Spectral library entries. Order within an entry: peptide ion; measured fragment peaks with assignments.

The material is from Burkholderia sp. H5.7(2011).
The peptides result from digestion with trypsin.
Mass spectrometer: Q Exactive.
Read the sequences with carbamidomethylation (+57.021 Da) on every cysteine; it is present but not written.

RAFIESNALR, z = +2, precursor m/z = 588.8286
84.045   84 imm E-H2O
84.081   127
86.097   438 imm L/I
87.056   35 imm N
101.071   52
102.055   39 imm E
105.072   30
110.071   58
112.087   164 imm R-NH3
115.087   33
116.071   33
120.081   44 imm F
129.102   218
130.097   27
136.076   179
141.066   27
141.102   50
143.118   35
147.113   96
155.081   35
157.108   218 y1-H2O+
157.133   31 int. AL-CO
158.092   142 y1-NH3+
159.077   46
169.098   58
169.134   30
173.055   30
175.119   1000 y1+
185.129   43 int. AL
186.088   87 int. NA
197.128   49
201.123   34
208.307   148
211.120   29 b2-NH3+
249.160   47
271.176   90 y2-NH3+
303.672   57
358.180   31
416.295   29
557.827   34
560.314   153 y5+
571.298   124
572.284   95
579.827   123 precursor-H2O++
580.318   926 precursor-NH3++
584.775   38
585.268   41
617.339   175 b5+
687.343   51 b6-NH3+
689.357   132 y6+
749.425   35
801.388   41 b7-NH3+
802.433   105 y7+
818.411   141 b7+
857.536   34
861.455   100 a8+
872.425   42 b8-NH3+
889.452   171 b8+
900.449   97
949.501   134 y8+
974.536   129 a9+
1002.542   265 b9+
1020.544   264 y9+
1117.603   111
Probability correct: 99%